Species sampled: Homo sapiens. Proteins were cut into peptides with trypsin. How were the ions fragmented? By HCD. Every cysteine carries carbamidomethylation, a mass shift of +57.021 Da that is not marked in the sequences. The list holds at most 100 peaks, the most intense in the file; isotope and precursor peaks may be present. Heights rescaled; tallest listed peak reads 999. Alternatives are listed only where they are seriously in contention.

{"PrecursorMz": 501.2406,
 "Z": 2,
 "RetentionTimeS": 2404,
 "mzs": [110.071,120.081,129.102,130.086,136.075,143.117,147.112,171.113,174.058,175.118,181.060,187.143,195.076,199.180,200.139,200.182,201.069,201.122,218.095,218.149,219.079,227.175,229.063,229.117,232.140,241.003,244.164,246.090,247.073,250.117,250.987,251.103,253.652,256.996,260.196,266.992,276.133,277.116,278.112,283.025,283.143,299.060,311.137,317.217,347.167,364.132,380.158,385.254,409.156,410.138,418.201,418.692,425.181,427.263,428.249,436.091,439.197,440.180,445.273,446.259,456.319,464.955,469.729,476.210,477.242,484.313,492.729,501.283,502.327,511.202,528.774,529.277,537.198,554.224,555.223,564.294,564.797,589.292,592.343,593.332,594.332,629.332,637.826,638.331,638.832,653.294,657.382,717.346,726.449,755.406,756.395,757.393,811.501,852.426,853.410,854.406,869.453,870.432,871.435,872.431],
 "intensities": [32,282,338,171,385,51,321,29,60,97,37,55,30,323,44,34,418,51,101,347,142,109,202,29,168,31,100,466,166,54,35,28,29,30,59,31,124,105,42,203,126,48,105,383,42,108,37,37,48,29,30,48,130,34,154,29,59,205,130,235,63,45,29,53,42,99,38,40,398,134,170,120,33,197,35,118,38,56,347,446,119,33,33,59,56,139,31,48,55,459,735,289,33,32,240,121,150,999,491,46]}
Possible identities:
  MNYFQ(deam)VAK [tentative]
  MN(deam)YFQVAK [tentative]
The fragments leave the site open.
Protein match: Ubiquitin carboxyl-terminal hydrolase 7 (USP7, Q93009)
Taxon: Homo sapiens
Fragment annotation, assuming the first:
870.432: y7
756.395: y6
871.435: y7+i
246.090: b2
593.332: y5
136.075: imm. Y
317.217: y3
218.149: y2
129.102: y1-H2O
147.112: y1
757.393: y6+i
120.081: imm. F
853.410: y7-NH3
446.259: y4
440.180: YFQ(deam) internal
229.063: b2-NH3
554.224: NYFQ(deam) internal
130.086: y1-NH3
428.249: y4-H2O
425.181: NYF internal
283.143: YF-CO internal
854.406: y7-NH3+i
594.332: y5+i
277.116: FQ(deam) internal
311.137: YF internal
218.095: a2
250.117: NY-CO internal
143.117: VA-CO internal
201.122: y2-NH3
409.156: b3
200.139: y2-H2O
278.112: NY internal
492.729: p-NH3^2
555.223: NYFQ(deam) internal+i
229.117: Q(deam)V internal
171.113: VA internal